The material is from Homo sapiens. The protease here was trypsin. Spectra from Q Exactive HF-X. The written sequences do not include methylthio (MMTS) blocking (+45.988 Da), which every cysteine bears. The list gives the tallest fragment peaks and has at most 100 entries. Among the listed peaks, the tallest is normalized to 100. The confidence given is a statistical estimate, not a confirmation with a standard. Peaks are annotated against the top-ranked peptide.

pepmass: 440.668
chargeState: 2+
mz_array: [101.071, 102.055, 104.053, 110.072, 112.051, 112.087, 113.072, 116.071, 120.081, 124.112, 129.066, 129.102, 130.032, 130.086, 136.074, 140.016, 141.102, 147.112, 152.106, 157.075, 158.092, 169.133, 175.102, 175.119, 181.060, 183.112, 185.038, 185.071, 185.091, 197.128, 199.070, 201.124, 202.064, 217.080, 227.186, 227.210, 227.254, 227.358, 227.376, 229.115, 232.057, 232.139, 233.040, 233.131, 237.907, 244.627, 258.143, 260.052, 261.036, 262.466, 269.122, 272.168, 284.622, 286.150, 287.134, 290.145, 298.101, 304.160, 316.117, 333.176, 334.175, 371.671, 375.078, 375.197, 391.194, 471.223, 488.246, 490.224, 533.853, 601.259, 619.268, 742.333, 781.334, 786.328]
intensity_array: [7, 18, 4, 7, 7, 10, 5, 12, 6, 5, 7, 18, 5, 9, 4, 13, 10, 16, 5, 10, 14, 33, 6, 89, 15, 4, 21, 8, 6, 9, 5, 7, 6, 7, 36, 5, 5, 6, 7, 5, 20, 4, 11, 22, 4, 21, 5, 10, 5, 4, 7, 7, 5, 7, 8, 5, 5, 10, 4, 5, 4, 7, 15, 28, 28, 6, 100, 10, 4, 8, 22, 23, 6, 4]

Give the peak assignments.
175.119: y1 +R
304.160: y2 +E
391.194: y3 +S
488.246: y4 +P
244.627: y4++
158.092: y1-NH3
286.150: y2-H2O
287.134: y2-NH3
471.223: y4-NH3
260.052: b2-H2O
261.036: b2-NH3
375.078: b3-H2O
101.071: a1
102.055: immonium E
112.087: immonium R-NH3

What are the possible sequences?
QCDPSER
How sure: strong, 90%

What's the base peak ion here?
The ion y4 gives the peak at m/z 488.246; it corresponds to the last 4 residues (PSER), charge 1+.